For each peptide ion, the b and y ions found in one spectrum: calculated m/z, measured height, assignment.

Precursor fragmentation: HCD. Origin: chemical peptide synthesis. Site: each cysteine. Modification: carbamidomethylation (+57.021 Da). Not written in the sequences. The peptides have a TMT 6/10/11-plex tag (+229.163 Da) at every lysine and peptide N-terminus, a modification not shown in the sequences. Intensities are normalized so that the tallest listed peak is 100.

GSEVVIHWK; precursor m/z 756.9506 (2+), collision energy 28
'562.355','100' = y2;'699.414','100' = y3;'814.487','86' = b6;'951.546','76' = b7;'376.276','73' = y1;'701.403','61' = b5;'602.335','45' = b4;'812.498','44' = y4;'503.266','40' = b3;'911.566','31' = y5;
'1137.625','24' = b8;'1010.635','21' = y6;'374.224','12' = b2;'1226.709','11' = y8;'287.192','9' = b1

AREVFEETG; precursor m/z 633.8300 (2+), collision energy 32
'545.790','100' = b7++;'481.269','54' = b6++;'596.314','51' = b8++;'1090.573','34' = b7;'961.530','24' = b6;'177.087','22' = y2;'832.488','11' = b5;'416.748','9' = b5++;'586.351','6' = b3;'685.419','5' = b4;
'966.453','4' = y8;'306.130','3' = y3;'343.213','3' = b4++;'457.308','3' = b2

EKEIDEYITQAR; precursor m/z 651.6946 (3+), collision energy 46
'537.316','100' = b5++;'601.837','68' = b6++;'175.119','57' = y1;'880.452','35' = y7;'423.260','31' = b3++;'588.346','23' = y5;'359.213','21' = b1;'475.262','17' = y4;'751.410','17' = y6;'683.369','16' = b7++;
'246.156','12' = y2;'479.802','9' = b4++;'374.215','8' = y3;'995.479','8' = y8;'1073.624','8' = b5;'1108.563','7' = y9;'358.739','5' = b2++;'845.513','5' = b3;'1202.667','5' = b6;'1237.606','4' = y10;
'797.936','1' = y11++;'1365.730','1' = b7

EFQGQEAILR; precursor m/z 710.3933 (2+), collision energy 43
'175.119','100' = y1;'359.213','67' = b1;'634.340','42' = b3;'506.281','34' = b2;'472.324','33' = y4;'948.462','33' = b6;'819.420','27' = b5;'691.361','22' = b4;'1019.500','22' = b7;'1061.574','17' = y9;
'288.203','15' = y2;'786.447','13' = y7;'401.287','8' = y3;'914.505','6' = y8;'601.367','5' = y5;'1132.584','4' = b8;'729.425','2' = y6

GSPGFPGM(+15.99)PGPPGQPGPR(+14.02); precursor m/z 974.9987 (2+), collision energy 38
'675.366','100' = b5;'973.521','89' = y10;'374.224','80' = b2;'528.298','45' = b4;'440.262','35' = y4;'829.441','29' = b7;'287.192','28' = b1;'819.447','25' = y8;'976.476','15' = b8;'876.469','12' = y9;
'1274.631','11' = y13;'722.394','10' = y7;'487.264','8' = y10++;'189.135','6' = y1;'286.187','6' = y2;'568.320','4' = y5;'625.342','4' = y6;'1130.550','4' = b10;'1575.774','4' = y16;'1177.578','3' = y12;
'343.209','2' = y3;'637.819','2' = y13++;'711.353','2' = y14++;'1509.736','2' = b14

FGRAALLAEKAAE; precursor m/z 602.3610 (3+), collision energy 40
'847.472','100' = y6;'647.393','91' = y4;'579.845','83' = b9++;'295.684','76' = b3++;'776.435','54' = y5;'479.805','50' = b7++;'423.263','46' = b6++;'515.324','43' = b8++;'960.556','39' = y7;'148.060','37' = y1;
'366.721','35' = b5++;'377.239','28' = b1;'1158.683','28' = b9;'219.098','26' = y2;'714.922','24' = y12++;'845.519','22' = b6;'958.604','20' = b7;'732.435','17' = b5;'1029.641','17' = b8;'434.260','13' = b2;
'331.203','11' = b4++;'1073.640','11' = y8;'590.361','9' = b3;'1144.677','7' = y9

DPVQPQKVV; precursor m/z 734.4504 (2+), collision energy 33
'345.197','100' = b1;'799.524','56' = y5;'669.377','42' = b4;'675.911','40' = b8++;'1123.704','35' = y8;'626.377','34' = b7++;'541.318','15' = b3;'562.355','7' = y8++;'927.582','7' = y6;'574.413','6' = y3;
'442.250','4' = b2;'894.488','3' = b6;'400.266','2' = y5++;'702.471','2' = y4;'1026.651','1' = y7

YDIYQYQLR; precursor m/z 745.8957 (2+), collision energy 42
'508.260','100' = b2;'175.119','55' = y1;'621.345','55' = b3;'784.408','28' = b4;'983.531','21' = y7;'912.466','20' = b5;'393.234','15' = b1;'288.203','10' = y2;'579.325','8' = y4;'416.262','6' = y3;
'870.447','6' = y6;'1098.558','5' = y8;'707.383','4' = y5;'1075.530','3' = b6;'1203.588','1' = b7

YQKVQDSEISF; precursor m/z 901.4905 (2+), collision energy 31
'718.893','100' = b8++;'610.856','54' = b6++;'775.435','37' = b9++;'818.951','19' = b10++;'654.372','13' = b7++;'553.342','8' = b5++;'253.118','4' = y2;'393.234','4' = b1;'1436.779','4' = b8;'521.292','3' = b2;
'878.550','3' = b3;'977.618','3' = b4;'1220.704','3' = b6;'1281.689','3' = y9;'166.086','2' = y1;'1105.677','2' = b5;'1409.747','2' = y10

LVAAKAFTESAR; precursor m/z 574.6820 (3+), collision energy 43
'175.119','100' = y1;'343.254','89' = b1;'442.323','50' = b2;'471.331','47' = b5++;'513.360','47' = b3;'333.188','46' = y3;'506.850','41' = b6++;'781.384','26' = y7;'584.397','25' = b4;'580.384','18' = b7++;
'710.347','16' = y6;'563.278','13' = y5;'246.156','10' = y2;'462.231','10' = y4;'640.862','10' = y10++;'690.396','10' = y11++;'630.908','9' = b8++;'695.429','7' = b9++;'1280.716','6' = y10;'605.343','5' = y9++;
'1209.679','5' = y9;'569.825','4' = y8++;'738.945','3' = b10++;'774.464','3' = b11++;'1138.642','3' = y8;'1379.784','3' = y11